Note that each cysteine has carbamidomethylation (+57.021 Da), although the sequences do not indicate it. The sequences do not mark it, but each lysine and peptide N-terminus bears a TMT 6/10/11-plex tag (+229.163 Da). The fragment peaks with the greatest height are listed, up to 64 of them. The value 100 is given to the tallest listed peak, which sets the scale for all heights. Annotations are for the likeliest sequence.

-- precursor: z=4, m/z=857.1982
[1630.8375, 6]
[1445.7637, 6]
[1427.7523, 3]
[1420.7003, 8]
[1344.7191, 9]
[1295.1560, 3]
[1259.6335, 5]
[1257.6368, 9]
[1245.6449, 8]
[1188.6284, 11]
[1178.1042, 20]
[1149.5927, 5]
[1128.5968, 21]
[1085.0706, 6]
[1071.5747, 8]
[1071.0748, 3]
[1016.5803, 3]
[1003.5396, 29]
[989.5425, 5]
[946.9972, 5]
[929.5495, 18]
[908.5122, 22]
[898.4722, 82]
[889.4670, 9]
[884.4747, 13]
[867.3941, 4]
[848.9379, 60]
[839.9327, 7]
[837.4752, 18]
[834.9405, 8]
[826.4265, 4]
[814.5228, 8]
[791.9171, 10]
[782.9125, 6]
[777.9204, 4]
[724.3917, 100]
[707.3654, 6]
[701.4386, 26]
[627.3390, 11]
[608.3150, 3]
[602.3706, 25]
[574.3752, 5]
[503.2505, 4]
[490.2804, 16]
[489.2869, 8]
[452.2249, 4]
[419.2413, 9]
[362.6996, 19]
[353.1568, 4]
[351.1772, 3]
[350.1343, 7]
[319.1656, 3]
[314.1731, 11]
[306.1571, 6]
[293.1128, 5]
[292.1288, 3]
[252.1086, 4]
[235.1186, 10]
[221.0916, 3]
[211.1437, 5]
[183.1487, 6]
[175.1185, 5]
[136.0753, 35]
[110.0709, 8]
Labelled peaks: {"y1": 175.1185, "y2": 306.1571, "y3": 419.2413, "y4": 490.2804, "y5": 627.3390, "y5^2+": 314.1731, "y6": 724.3917, "y6^2+": 362.6996, "y7": 837.4752, "y8": 908.5122, "y9": 1071.5747, "y10": 1128.5968, "y11": 1257.6368, "y12": 1420.7003, "y14": 1630.8375, "b3": 489.2869, "b4": 602.3706, "b5": 701.4386, "b6": 814.5228, "b7": 929.5495, "b8": 1016.5803, "b10": 1188.6284, "b11": 1245.6449, "b12": 1344.7191, "b13": 1445.7637, "b14^2+": 791.9171, "b15^2+": 848.9379, "b16^2+": 898.4722, "b17^2+": 946.9972, "b18^2+": 1003.5396, "b19^2+": 1085.0706, "b20^2+": 1149.5927, "b21^2+": 1178.1042, "b22^2+": 1259.6335, "b23^2+": 1295.1560, "y6-17": 707.3654, "b13-18": 1427.7523, "b14-18^2+": 782.9125, "b15-18^2+": 839.9327, "b16-18^2+": 889.4670, "a4": 574.3752, "int. PI-28": 183.1487, "int. PI": 211.1437, "int. GY": 221.0916, "int. PH": 235.1186, "int. HN": 252.1086, "int. GYA": 292.1288, "int. YE": 293.1128, "int. YEG": 350.1343, "int. HNV": 351.1772, "int. THN": 353.1568, "int. VTHN": 452.2249, "int. PIYE": 503.2505, "imm. H": 110.0709, "imm. Y": 136.0753}
Candidate: TTGIVLDSGDGVTHNVPIYEGYALPHAIMR (0.99)
Elemental formula: C150[13C]4H242N39[15N]O46S; Calculated mass: 3424.7652 Da; Intensity explained: 94%; Backbone bonds with an ion: 26 of 29; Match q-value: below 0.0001; Observed mass: 3424.764 Da

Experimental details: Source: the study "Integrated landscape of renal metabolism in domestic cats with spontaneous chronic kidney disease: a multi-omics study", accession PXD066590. Biological source: Felis catus. Protein cleavage by trypsin. The experiment used Orbitrap Fusion Lumos as its mass spectrometer.